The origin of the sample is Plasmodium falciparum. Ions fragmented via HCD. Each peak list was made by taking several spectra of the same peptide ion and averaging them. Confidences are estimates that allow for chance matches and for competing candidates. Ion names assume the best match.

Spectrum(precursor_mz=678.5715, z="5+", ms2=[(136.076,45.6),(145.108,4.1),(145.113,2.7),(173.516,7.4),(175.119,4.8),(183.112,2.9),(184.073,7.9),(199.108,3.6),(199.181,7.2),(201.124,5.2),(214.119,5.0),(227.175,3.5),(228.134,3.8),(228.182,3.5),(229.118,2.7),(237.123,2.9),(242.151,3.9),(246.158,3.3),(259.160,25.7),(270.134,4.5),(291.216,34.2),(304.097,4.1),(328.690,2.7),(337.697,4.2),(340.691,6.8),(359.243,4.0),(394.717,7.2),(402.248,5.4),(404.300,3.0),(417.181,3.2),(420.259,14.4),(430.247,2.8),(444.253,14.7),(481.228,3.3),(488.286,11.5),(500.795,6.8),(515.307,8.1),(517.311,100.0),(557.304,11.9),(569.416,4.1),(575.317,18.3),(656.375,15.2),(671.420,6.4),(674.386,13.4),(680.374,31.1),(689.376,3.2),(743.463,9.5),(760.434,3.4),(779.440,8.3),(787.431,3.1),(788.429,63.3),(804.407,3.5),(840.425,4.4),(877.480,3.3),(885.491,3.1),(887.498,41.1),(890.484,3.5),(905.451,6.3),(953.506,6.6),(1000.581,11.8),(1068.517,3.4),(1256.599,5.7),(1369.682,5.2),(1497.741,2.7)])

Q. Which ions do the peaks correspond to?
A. y1 (291.216) | y2 (420.259) | y3 (517.311) | y3 2+ (259.160) | y4 (680.374) | y4 2+ (340.691) | y5 (779.440) | b1 (246.158) | b2 (359.243) | b3 (488.286) | b4 (575.317) | b5 (674.386) | b6 (788.429) | b7 (887.498) | b8 (1000.581) | y2-H2O (402.248) | y6-NH3 (890.484) | b4-H2O (557.304) | b5-H2O (656.375) | a6 (760.434) | internal-IS-H2O (183.112) | internal-II-CO (199.181) | internal-IS (201.124) | internal-VN (214.119) | internal-II (227.175) | internal-QV (228.134) | internal-DI (229.118) | internal-IQ (242.151) | internal-MGD (304.097) | internal-LMGD (417.181) | imm Y (136.076) | intact tag (145.108)

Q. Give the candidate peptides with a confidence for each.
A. [iTRAQ4plex]-TIESVNVIISTYTDK[iTRAQ4plex]LMGDIQVYPEK[iTRAQ4plex] (confidence 99%)

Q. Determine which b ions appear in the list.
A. b1, b2, b3, b4, b5, b6, b7 and b8.

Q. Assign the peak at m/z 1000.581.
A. m/z 1000.581 = b8; the first 8 residues (TIESVNVI), charge 1+.